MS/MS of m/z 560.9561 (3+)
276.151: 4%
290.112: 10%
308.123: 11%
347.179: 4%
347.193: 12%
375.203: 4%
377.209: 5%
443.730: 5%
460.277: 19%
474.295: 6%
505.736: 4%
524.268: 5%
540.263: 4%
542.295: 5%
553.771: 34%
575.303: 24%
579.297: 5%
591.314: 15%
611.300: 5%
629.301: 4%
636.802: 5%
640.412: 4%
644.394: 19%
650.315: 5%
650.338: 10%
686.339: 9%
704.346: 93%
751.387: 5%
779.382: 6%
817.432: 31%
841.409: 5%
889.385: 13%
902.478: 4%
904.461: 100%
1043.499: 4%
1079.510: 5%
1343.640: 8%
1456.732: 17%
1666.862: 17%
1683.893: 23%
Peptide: VLHNWEEEGIVVEK
Probability correct: 0.90
Not ruled out: none found
Formula: C76H117N19O24; Monoisotopic mass: 1679.8519 Da; Share of listed intensity explained: 9%; Bond coverage: 5 of 13; Observed mass: 1679.846 Da
Assignments:
| m/z | ion |
|---|---|
| 276.151 | y2 |
| 474.295 | y4 |
| 644.394 | y6 |
| 650.338 | b5 |
| 751.387 | a6 |
| 779.382 | b6 |
| 902.478 | y8 |

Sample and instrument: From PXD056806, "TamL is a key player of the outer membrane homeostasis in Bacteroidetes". Taxon: Flavobacterium johnsoniae. The proteins underwent trypsin digestion. Instrument | timsTOF Pro.